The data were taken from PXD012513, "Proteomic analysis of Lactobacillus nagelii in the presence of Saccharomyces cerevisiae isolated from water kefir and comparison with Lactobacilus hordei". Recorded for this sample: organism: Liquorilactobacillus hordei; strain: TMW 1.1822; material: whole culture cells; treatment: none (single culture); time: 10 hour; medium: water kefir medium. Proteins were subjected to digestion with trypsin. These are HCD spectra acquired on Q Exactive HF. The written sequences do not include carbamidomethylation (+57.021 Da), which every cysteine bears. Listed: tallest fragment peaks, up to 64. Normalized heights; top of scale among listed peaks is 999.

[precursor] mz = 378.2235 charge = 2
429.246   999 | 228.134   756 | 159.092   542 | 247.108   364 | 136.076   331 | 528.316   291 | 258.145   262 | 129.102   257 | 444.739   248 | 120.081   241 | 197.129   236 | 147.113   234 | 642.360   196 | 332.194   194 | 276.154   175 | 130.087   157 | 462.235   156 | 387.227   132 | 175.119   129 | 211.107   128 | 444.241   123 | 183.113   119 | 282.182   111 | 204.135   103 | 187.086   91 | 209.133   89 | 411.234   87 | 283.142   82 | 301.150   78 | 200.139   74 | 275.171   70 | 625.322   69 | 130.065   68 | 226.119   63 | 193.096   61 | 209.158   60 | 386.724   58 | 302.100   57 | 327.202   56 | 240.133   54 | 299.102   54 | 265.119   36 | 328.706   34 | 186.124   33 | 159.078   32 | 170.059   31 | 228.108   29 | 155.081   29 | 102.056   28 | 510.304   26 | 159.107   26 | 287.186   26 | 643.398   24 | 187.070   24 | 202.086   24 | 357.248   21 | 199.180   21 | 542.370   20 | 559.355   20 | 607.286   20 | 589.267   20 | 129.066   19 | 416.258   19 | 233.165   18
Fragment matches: 129.07 is GA internal, 129.10 is y1-H2O, 130.09 is y1-NH3, 147.11 is y1, 155.08 is PG internal, 186.12 is y2-H2O, 197.13 is VP internal, 200.14 is a2, 204.14 is y2, 211.11 is b2-NH3, 226.12 is PGA internal, 228.13 is b2, 258.15 is y3-NH3, 275.17 is y3, 283.14 is PGAG internal, 327.20 is b3, 332.19 is y4, 429.25 is y5, 528.32 is y6, 625.32 is y7-NH3, 642.36 is y7
What it could be:
1. LNVPGAGK 99%
Mods: none | Elemental formula: C33H58N10O10 | Intensity explained: 52% | Backbone bonds with an ion: 7 of 7 | Organism: Liquorilactobacillus hordei | Neutral mass: 754.432 Da | Order taken from the database: none